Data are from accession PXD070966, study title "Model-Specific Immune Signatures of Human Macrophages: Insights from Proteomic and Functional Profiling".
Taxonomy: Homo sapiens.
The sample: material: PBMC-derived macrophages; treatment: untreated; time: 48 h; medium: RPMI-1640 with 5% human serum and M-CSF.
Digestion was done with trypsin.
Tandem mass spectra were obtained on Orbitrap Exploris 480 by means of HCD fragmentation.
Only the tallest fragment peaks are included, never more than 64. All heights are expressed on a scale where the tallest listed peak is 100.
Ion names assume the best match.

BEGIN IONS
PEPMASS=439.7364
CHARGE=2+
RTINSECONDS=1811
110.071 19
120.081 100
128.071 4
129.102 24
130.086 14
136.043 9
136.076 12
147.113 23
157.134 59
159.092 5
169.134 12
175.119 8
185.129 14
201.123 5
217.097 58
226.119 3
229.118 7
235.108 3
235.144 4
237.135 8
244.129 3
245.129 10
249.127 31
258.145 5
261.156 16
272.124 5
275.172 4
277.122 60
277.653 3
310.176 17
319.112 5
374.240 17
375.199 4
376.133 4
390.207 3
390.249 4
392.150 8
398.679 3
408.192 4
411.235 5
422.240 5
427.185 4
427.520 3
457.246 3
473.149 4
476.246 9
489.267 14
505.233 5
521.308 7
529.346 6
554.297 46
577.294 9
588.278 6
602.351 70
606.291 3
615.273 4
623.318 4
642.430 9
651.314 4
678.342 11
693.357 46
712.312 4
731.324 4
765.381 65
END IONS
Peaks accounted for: y1-H2O (129.102), y1-NH3 (130.086), y1 (147.113), y2-NH3 (244.129), a2 (249.127), y2 (261.156), b2 (277.122), y3 (374.240), b3 (390.207), internal M(diox)LD (392.150), y4 (489.267), b4 (505.233), y5 (602.351), y6 (765.381)
Peptide: LM(diox)LDLNK, good, 90%
Mods: dioxidation on M2; Monoisotopic mass: 877.4579 Da; Share of listed intensity explained: 37%; Backbone bonds with an ion: 6 of 6; Protein match: Trifunctional enzyme subunit beta, mitochondrial (HADHB, P55084); Taxon: Homo sapiens